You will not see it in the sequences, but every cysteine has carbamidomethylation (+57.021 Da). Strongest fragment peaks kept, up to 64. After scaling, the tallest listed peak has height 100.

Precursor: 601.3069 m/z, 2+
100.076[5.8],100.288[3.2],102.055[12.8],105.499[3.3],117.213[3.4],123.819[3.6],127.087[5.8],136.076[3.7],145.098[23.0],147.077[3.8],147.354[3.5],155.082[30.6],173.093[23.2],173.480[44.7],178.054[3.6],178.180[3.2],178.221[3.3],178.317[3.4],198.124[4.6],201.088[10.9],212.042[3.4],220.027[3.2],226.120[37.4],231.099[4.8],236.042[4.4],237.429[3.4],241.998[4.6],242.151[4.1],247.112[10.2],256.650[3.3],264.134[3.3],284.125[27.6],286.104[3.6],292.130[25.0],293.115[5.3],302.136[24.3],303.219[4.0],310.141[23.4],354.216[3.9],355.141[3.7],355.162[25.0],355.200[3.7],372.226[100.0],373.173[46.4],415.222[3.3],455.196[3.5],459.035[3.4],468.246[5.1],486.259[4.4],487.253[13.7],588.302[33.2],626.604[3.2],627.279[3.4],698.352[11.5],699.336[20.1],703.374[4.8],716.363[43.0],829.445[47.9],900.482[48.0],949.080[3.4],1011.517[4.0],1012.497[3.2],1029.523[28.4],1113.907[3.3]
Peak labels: y3 (372.226), y4 (487.253), y5 (588.302), y6 (716.363), y7 (829.445), y7++ (415.222), y8 (900.482), y9 (1029.523), b2 (173.093), b3 (302.136), b4 (373.173), b5 (486.259), y3-H2O (354.216), y3-NH3 (355.200), y6-H2O (698.352), y6-NH3 (699.336), y9-H2O (1011.517), y9-NH3 (1012.497), b2-H2O (155.082), b3-H2O (284.125), b4-H2O (355.162), b5-H2O (468.246), a2 (145.098), int(PQ-CO) (198.124), int(EA) (201.088), int(PQ) (226.120), int(TE) (231.099), int(LQ) (242.151), immonium E (102.055)
Call: ATEALQTDPQK (confidence 99%)
Modified residues: none
Theoretical neutral mass: 1200.5986 Da
Error: +0.5 ppm
Backbone bonds with an ion: 7 of 10
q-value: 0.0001
Protein match: Cation-transporting ATPase, E1-E2 family (DVU_1993, Q72AJ9)

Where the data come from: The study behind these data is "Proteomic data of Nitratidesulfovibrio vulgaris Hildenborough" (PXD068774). Sample origin: Nitratidesulfovibrio vulgaris str. Hildenborough. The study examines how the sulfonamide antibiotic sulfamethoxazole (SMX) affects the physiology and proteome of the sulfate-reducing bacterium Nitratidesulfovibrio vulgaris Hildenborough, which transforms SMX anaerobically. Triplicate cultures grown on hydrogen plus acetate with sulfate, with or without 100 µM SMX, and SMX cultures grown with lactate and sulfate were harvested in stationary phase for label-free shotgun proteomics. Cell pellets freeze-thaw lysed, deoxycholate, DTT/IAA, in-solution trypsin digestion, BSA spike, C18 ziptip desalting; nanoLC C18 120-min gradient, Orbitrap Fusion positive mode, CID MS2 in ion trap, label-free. Sample conditions: strain: Hildenborough DSM 644; material: whole cell pellet; treatment: no sulfamethoxazole; dose: 0 µM; medium: hydrogen, acetate, sulfate; time: day 31, late stationary phase; extract: tryptic digest of crude extract. Proteins were proteolysed with trypsin. The spectra come from Orbitrap Fusion, and fragmentation was by HCD.